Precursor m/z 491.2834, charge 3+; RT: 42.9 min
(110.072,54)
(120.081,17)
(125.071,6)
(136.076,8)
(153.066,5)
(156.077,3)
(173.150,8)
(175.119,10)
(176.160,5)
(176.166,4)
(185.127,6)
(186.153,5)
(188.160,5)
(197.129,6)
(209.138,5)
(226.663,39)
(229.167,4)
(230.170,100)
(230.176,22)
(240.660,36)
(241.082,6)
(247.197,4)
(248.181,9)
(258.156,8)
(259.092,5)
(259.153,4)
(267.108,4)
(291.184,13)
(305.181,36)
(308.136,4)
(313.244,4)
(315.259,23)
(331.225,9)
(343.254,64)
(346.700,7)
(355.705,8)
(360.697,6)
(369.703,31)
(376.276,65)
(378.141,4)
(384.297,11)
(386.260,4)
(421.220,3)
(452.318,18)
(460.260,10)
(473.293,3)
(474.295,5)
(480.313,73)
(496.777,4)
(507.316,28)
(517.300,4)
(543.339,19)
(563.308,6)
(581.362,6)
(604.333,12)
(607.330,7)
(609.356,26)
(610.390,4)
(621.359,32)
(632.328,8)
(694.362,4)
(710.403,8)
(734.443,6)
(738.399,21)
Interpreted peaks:
y1	376.276
y2	507.316
y3	621.359
y4	734.443
b1	343.254
b2	480.313
b2++	240.660
b3	609.356
b3++	305.181
b4	738.399
b4++	369.703
y3-NH3	604.333
b4-H2O++	360.697
a1	315.259
a2	452.318
a3	581.362
a4	710.403
internal EE-H2O	241.082
internal EE	259.092
internal HE	267.108
H immonium	110.072
cleaved tag	230.170
Peptide call: [+229.1629]-LHEEINMK[+229.1629]
Reliability: secure, 99%
Modifications: a TMT 6/10/11-plex tag on the N-terminus and a TMT 6/10/11-plex tag on K8; Elemental formula: C59[13C]8H112N14[15N]2O18S; Precursor error: +0.9 ppm; Backbone bonds with an ion: 7 of 7; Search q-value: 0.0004; Precursor neutral mass: 1470.828 Da

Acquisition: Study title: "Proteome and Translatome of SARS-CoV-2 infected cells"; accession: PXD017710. Sample origin: Homo sapiens. Conditions of this sample: run type: fraction series; material: cells; fraction: 4. Proteins were cut into peptides with trypsin. The instrument in this experiment was Q Exactive HF; ions were fragmented by HCD.